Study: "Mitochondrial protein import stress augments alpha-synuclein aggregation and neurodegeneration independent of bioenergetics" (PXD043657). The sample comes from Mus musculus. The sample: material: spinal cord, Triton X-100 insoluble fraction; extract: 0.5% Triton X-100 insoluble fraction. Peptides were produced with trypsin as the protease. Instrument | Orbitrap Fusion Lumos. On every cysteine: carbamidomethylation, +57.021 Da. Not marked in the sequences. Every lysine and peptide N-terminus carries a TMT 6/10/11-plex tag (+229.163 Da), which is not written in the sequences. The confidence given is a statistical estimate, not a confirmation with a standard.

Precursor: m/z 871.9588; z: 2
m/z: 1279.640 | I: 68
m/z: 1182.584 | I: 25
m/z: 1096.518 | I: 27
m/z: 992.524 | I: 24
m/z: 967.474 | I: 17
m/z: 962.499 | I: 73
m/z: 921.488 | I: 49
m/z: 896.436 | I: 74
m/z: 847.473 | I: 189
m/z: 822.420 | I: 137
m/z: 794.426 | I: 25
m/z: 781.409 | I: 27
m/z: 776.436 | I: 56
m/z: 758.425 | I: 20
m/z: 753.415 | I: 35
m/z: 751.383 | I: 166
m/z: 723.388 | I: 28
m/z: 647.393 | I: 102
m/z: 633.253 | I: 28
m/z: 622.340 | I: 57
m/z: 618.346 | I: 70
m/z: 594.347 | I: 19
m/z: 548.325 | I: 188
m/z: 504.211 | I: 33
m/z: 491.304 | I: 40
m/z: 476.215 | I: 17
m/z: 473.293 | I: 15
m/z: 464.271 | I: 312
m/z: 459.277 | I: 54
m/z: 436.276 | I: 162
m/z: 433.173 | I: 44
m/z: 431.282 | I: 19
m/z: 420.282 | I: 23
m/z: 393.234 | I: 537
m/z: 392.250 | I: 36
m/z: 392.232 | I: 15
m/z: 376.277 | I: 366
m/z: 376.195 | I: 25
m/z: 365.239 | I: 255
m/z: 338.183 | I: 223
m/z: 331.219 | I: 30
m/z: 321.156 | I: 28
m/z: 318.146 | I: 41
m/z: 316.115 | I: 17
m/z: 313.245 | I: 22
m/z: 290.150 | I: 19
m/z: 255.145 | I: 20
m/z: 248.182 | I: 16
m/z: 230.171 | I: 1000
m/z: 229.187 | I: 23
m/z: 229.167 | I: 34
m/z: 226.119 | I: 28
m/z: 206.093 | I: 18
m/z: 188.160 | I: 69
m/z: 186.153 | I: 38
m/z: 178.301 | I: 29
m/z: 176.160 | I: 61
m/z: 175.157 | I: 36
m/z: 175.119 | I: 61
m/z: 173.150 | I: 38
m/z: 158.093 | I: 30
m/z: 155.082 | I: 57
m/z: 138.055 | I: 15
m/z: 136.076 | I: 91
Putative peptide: YAPGYN[+0.9840]AEVGDK (99%)
Theoretical neutral mass: 1741.8929 Da | Cleavages seen: 11 of 11 | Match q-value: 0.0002 | From protein: NADH dehydrogenase [ubiquinone] 1 alpha subcomplex subunit 10, mitochondrial (Ndufa10, Q99LC3)
Peaks accounted for: 136.076 is immonium Y | 155.082 is PG internal | 226.119 is APG internal | 230.171 is whole tag | 316.115 is N[+0.9840]AE internal | 318.146 is PGY internal | 365.239 is a1 | 376.277 is y1 | 393.234 is b1 | 433.173 is PGYN[+0.9840] internal | 436.276 is a2 | 464.271 is b2 | 473.293 is y2-H2O | 491.304 is y2 | 504.211 is PGYN[+0.9840]A internal | 548.325 is y3 | 618.346 is b4 | 633.253 is PGYN[+0.9840]AE internal | 647.393 is y4 | 753.415 is a5 | 758.425 is y5-H2O | 776.436 is y5 | 781.409 is b5 | 847.473 is y6 | 896.436 is b6 | 962.499 is y7 | 967.474 is b7 | 1096.518 is b8 | 1182.584 is y9 | 1279.640 is y10